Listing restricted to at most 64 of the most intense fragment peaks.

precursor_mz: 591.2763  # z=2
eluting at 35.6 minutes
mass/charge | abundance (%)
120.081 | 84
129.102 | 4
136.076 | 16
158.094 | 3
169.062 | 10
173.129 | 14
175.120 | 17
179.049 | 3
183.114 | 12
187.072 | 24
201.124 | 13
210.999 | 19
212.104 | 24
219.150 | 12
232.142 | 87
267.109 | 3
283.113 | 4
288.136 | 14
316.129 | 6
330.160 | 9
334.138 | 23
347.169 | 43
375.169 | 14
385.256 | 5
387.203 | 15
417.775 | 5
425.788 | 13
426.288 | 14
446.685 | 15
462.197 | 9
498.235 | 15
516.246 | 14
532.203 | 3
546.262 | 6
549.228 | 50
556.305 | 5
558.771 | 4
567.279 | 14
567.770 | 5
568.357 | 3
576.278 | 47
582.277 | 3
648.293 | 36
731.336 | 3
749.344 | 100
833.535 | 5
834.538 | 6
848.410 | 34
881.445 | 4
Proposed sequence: EGFVTVSDN[Deamidated]GR (prob. 99%)
Elemental formula: C49H76N14O20
Bond coverage: 9 of 10
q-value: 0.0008
Protein match: DNA topoisomerase 4 subunit B (parE, Q577Z0)
Measured neutral mass: 1180.538 Da
Order not shown by the fragments: E1-G2
Matched peaks: 120.081 [imm F], 158.094 [y1-NH3+], 169.062 [b2-H2O+], 173.129 [VT-CO internal], 175.120 [y1+], 183.114 [VT-H2O internal], 187.072 [b2+], 201.124 [VT internal], 232.142 [y2+], 316.129 [b3-H2O+], 334.138 [b3+], 347.169 [y3+], 375.169 [y7++], 462.197 [y4+], 498.235 [y9++], 516.246 [b5-H2O+], 532.203 [y5-NH3+], 549.228 [y5+], 582.277 [prec-H2O++], 648.293 [y6+], 731.336 [y7-H2O+], 749.344 [y7+], 848.410 [y8+]

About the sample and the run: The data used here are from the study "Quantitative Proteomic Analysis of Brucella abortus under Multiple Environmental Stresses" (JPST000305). Taxon: Brucella abortus. Sample details: strain: 104-M; material: cells. The digestion used trypsin. The mass spectrometer used for acquisition was Q Exactive.